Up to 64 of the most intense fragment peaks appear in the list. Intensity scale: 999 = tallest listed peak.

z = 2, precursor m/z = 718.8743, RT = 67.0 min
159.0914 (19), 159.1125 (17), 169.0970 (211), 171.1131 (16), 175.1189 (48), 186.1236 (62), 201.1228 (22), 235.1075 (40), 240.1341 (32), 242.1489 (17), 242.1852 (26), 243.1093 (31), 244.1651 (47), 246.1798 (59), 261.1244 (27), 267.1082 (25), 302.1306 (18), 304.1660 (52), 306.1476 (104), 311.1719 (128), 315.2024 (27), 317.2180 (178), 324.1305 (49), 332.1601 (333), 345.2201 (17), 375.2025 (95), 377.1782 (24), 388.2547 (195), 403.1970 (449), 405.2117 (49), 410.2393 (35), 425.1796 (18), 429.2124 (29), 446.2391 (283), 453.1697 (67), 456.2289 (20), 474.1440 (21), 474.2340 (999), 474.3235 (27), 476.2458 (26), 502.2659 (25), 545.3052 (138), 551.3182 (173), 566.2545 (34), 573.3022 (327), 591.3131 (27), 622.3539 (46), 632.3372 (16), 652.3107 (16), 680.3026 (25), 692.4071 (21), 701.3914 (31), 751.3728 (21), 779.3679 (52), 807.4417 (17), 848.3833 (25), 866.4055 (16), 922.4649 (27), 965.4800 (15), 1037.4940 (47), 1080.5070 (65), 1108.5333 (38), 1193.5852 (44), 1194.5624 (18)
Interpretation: GEHELGGVSVDLKP
Confidence in the match: confident
Modifications: none | Monoisotopic mass: 1435.7307 Da | Intensity explained: 29% | Protein: DUF2271 domain-containing protein (Rmet_5639, Q1LBH8) | Position in protein: 160-173 | Taxon: Cupriavidus metallidurans | Precursor neutral mass: 1435.734 Da | Order not fixed by the main ion series: G1-H3, K13-P14
Explained peaks:
m/z 244.1651: y2
m/z 324.1305: b3
m/z 425.1796: a4
m/z 453.1697: b4
m/z 474.2340: b10-H2O^2+
m/z 566.2545: b5
m/z 652.3107: a7
m/z 680.3026: b7
m/z 751.3728: a8
m/z 779.3679: b8
m/z 848.3833: b9-H2O
m/z 866.4055: b9
m/z 965.4800: b10
m/z 1080.5070: b11
m/z 1193.5852: b12
Another precursor seems to contribute: DSQADDDFSIVAR (2+), giving y1 175.1189, y6 692.4071, y7 807.4417, y8 922.4649, y9 1037.4940, y10 1108.5333

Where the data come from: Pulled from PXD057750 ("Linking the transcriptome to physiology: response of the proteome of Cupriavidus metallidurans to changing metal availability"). Derived from Cupriavidus metallidurans CH34. The proteins were cleaved with trypsin. How were the spectra acquired? On Orbitrap Exploris 480, using HCD.